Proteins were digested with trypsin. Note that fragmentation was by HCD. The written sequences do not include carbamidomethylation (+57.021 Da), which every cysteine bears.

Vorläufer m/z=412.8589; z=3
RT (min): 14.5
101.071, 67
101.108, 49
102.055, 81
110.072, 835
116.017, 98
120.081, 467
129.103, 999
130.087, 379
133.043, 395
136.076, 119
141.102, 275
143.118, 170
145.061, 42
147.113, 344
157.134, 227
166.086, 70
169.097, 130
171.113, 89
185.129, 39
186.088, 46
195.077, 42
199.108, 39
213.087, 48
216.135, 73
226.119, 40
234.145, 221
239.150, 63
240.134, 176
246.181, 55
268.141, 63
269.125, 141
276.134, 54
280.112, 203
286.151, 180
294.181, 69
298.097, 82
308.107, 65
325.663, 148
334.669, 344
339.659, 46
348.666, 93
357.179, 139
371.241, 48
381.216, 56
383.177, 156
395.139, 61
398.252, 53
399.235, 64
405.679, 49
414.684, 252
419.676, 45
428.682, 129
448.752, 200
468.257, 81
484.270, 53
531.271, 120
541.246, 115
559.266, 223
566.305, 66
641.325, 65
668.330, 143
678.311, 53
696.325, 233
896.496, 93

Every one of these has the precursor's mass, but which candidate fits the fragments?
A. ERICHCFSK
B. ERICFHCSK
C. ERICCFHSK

The peptide is ERICHCFSK (A).

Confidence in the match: 99%
Ion assignments: y1 +K = 147.113, y2 +S = 234.145, y3 +F = 381.216, y4 +C = 541.246, y5 +H = 678.311, y5++ = 339.659, y6++ +C = 419.676, b2 +ER = 286.151, b3 +I = 399.235, b4 +C = 559.266, b5 +H = 696.325, b5++ = 348.666, b6++ +C = 428.682, y1-H2O = 129.103, y1-NH3 = 130.087, y2-H2O = 216.135, b2-H2O = 268.141, b2-NH3 = 269.125, a1 = 102.055, a3 = 371.241, a4 = 531.271, a5 = 668.330, internal CF-CO = 280.112, internal CH = 298.097, internal CF = 308.107, internal CFS = 395.139, imm K = 101.108, imm H = 110.072, imm F = 120.081, imm C(cam) = 133.043